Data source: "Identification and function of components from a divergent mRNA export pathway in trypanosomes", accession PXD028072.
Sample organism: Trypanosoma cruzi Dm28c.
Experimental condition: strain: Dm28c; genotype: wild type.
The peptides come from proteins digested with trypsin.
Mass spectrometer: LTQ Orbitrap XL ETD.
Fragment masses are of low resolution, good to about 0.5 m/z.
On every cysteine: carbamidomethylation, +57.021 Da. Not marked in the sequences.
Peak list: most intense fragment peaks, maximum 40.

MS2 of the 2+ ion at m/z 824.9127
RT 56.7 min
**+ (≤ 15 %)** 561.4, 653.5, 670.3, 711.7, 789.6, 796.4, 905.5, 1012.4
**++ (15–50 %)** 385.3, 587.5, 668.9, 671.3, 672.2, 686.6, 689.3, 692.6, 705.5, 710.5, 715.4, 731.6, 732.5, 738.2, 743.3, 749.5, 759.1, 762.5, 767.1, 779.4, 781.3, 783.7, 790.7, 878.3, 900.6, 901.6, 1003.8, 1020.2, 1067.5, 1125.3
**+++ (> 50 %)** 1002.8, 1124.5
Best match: SVEAGSFADVVSDPLR [fairly high]
PTMs: none
Elemental formula: C71H113N19O26
Theoretical neutral mass: 1647.8104 Da
Intensity explained: 14%
Cleavages seen: 4 of 15
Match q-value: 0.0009
Protein match: Protein disulfide isomerase (TCDM_08446, V5ASA4)
Residues: 156-171
Organism: Trypanosoma cruzi
Annotation:
385.3  y3
587.5  y5
686.6  y6
749.5  b8
900.6  y8